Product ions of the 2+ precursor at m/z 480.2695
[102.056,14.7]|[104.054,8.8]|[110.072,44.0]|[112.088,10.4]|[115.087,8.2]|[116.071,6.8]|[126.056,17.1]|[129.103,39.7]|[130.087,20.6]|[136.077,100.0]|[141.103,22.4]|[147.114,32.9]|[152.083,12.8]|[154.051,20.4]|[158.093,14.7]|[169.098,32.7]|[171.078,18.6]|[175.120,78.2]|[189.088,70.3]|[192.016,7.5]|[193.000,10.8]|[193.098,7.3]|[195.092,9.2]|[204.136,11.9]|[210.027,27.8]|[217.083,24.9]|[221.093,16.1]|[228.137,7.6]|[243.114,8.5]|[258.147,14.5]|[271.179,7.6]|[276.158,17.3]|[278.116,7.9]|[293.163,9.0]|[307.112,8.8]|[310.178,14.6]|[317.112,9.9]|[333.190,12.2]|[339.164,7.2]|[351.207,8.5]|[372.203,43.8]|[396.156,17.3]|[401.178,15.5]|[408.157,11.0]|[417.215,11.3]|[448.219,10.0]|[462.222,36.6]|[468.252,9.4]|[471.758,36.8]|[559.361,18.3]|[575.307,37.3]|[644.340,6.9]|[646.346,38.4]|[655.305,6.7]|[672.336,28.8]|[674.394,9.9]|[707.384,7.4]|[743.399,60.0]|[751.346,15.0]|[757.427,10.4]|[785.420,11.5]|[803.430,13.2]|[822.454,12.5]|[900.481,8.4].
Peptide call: REDVTAIR
Estimated confidence: very high, 98%
Alternative assignments: -
Monoisotopic mass: 958.5196 Da
Intensity explained: 22%
Backbone bonds with an ion: 5 of 7
Source protein: Eukaryotic translation initiation factor 3 subunit G (eIF3-S4, Q1HE00)
Organism: Bombyx mori
Cleavage: one end was not made by the enzyme
Fragment assignments: 102.056: Imm-E, 112.088: Imm-R-NH3, 158.093: y1-NH3, 175.120: y1, 271.179: y2-NH3, 401.178: b3, 471.758: precursor-NH3(2+), 559.361: y5, 644.340: a6, 655.305: b6-NH3, 672.336: b6, 674.394: y6, 757.427: a7, 785.420: b7, 803.430: y7

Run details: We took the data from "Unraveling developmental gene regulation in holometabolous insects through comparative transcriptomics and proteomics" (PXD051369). The sample analysed here came from Bombyx mori. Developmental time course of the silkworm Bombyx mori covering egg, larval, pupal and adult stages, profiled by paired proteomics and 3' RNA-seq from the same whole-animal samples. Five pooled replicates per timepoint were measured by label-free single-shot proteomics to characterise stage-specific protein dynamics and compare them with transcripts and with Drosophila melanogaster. The digest was prepared with trypsin. Acquisition: HCD on Orbitrap Exploris 480.